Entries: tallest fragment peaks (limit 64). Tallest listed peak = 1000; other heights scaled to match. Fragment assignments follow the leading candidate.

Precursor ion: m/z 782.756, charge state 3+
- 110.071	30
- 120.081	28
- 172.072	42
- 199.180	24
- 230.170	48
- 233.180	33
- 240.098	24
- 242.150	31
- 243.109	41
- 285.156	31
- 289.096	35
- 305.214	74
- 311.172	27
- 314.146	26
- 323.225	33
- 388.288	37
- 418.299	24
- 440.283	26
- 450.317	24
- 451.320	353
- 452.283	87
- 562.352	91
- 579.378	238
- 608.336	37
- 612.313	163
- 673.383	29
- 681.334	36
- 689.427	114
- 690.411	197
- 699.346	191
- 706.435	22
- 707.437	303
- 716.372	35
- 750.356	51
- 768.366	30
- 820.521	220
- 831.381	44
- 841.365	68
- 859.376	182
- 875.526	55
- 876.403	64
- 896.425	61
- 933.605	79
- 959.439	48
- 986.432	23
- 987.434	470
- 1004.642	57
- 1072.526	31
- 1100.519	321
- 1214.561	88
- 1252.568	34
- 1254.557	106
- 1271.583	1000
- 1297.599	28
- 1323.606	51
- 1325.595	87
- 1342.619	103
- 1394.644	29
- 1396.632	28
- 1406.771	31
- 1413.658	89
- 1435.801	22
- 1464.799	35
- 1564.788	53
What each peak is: 1271.583 b8, 987.434 b5, 451.320 y1, 1100.519 b6, 707.437 y3, 579.378 y2, 820.521 y4, 690.411 y3-NH3, 699.346 b3, 859.376 b4, 612.313 b2, 689.427 y3-H2O, 1254.557 b8-NH3, 1342.619 b9, 562.352 y2-NH3, 1413.658 b10, 1214.561 b7, 1325.595 b9-NH3, 452.283 b1, 933.605 y5, 305.214 cleaved tag, 841.365 b4-H2O, 1004.642 y6, 959.439 a5, 831.381 a4, 172.072 internal NG, 243.109 internal NGA, 681.334 b3-H2O, 289.096 internal C(+57.02)Q, 1072.526 a6, 242.150 internal QL, 285.156 internal LNG, 120.081 imm(F), 1396.632 b10-NH3, 314.146 internal NGAA
Peptide: (+304.21)-FC(+57.02)SC(+57.02)QLNGAALIQQK(+304.21) (possible, 50%); else (+304.21)-FC(+57.02)SC(+57.02)QLNGAALLQQK(+304.21) (possible, 50%)
Leucine and isoleucine cannot be told apart here.
Neutral mass: 2345.246 Da

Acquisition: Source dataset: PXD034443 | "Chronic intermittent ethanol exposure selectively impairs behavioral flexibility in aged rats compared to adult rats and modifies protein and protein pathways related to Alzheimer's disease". The sample was taken from Rattus norvegicus. Experimental condition: material: hippocampus; time: aged (70 weeks old at start); tmt mix: ethanol gavage and water gavage rats; fraction: 14. Proteolytic enzyme: trypsin. Measured on Q Exactive HF.